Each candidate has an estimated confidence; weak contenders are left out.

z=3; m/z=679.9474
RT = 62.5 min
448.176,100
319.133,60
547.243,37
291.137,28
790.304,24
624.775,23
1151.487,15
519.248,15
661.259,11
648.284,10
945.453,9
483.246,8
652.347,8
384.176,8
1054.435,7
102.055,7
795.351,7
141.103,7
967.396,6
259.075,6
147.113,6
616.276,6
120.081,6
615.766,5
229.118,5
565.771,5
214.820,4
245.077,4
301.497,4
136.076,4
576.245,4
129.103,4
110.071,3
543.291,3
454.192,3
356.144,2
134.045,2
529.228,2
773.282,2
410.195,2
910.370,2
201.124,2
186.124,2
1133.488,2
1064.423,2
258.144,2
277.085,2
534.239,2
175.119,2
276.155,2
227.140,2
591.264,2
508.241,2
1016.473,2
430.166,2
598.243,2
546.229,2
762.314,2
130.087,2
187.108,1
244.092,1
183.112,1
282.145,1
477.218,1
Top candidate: K(+57.02)NDMDEPPSGDFGGEEEK (confidence 70%); or (+57.02)-KNDMDEPPSGDFGGEEEK (confidence 15%); or something else (confidence 15%)
The doubt is over which residue is modified.
Protein's organism: Gallus gallus
Peak identities for the first candidate: imm E 102.055 | imm F 120.081 | y1-H2O 129.103 | y1-NH3 130.087 | y1 147.113 | int GGE 244.092 | y2-H2O 258.144 | y2 276.155 | int PPS 282.145 | int PPSGD 454.192 | y4 534.239 | b4 546.229 | y11++ 576.245 | y5 591.264 | y12-H2O++ 615.766 | y12++ 624.775 | y6 648.284 | b5 661.259 | a6 762.314 | b6-NH3 773.282 | b6 790.304 | y7 795.351 | y8 910.370 | y9 967.396 | y10 1054.435 | y11-H2O 1133.488 | y11 1151.487

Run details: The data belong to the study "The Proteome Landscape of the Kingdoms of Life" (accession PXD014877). Conditions of this sample: organism: Gallus gallus; fraction: high-pH fraction 7. The protease used was trypsin. Acquired on Q Exactive with HCD.